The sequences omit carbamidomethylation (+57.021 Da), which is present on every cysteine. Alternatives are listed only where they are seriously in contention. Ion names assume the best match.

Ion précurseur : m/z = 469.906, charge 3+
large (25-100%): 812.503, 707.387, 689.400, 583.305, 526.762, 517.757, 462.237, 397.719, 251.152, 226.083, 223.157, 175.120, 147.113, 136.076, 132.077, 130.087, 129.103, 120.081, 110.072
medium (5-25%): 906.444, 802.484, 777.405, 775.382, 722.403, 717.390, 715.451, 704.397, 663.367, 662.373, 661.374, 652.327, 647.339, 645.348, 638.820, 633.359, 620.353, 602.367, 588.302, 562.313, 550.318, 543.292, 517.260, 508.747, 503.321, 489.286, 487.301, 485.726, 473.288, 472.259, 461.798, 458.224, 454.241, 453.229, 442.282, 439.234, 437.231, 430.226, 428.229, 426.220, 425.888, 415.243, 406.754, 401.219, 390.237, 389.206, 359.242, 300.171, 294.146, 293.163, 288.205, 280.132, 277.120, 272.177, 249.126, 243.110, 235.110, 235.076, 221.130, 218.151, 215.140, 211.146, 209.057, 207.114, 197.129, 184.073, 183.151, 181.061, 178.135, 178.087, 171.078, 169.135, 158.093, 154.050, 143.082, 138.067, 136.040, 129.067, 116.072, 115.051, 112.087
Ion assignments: 526.762 (y8^2); 175.120 (y1); 583.305 (y9^2); 462.237 (y7^2); 517.757 (y8-H2O^2); 120.081 (immonium F); 397.719 (y6^2); 226.083 (b2-NH3); 243.110 (b2); 112.087 (immonium R-NH3); 638.820 (y10-NH3^2); 415.243 (y3-NH3); 562.313 (y4-NH3); 663.367 (y5-NH3); 158.093 (y1-NH3); 777.405 (y6-NH3); 906.444 (y7-NH3); 662.373 (y5-H2O); 647.339 (y10^2); 389.206 (y6-NH3^2)
Top candidate: NQLEENTFTRR
Match confidence: 99%
Formula: C58H94N20O21
Intensity explained: 31%
Protein match: Isoform 3 of Dystonin (DST, Q03001-3)
Observed mass: 1406.696 Da
Stretches of unproven order: N6-R10

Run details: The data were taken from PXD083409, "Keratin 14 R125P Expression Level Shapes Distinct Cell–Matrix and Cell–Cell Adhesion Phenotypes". Origin (species): Homo sapiens. Conditions of this sample: material: integrin adhesion complexes from keratinocytes; time: 72 h culture; extract: DTBP-crosslinked integrin adhesion complex isolation, in-gel trypsin digestion. Proteolysis: trypsin. Spectra from Q Exactive HF.